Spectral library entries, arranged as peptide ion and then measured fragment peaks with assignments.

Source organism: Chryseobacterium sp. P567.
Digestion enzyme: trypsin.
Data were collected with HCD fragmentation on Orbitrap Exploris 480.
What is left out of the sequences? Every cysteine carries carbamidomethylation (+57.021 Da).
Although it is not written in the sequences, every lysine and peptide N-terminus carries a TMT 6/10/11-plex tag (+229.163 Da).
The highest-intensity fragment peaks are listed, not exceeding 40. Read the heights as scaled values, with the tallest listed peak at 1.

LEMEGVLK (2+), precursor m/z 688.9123
120.08 0.07
136.08 0.08
173.15 0.11
175.16 0.06
186.15 0.07
202.08 0.20
230.17 1.00 intact tag
315.26 0.20 a1
343.25 0.28 b1
376.28 0.50 y1
444.30 0.06 a2
472.30 0.44 b2
489.36 0.32 y2
505.32 0.06
575.34 0.06 a3
588.43 0.08 y3
603.34 0.16 b3
645.32 0.11
645.45 0.37 y4
679.91 0.14 precursor-H2O++
680.40 0.06 precursor-NH3++
704.38 0.07 a4
732.38 0.30 b4
774.49 0.18 y5
789.40 0.27 b5
860.47 0.13 a6
888.47 0.37 b6
905.53 0.29 y6
961.56 0.05
1001.55 0.23 b7
1016.56 0.05 y7-H2O
1019.56 0.08
1034.57 0.29 y7
1147.66 0.22
1202.67 0.07
1204.68 0.11
1218.69 0.08
1219.69 0.19
1220.69 0.57
1221.70 0.85
Probability correct: 0.99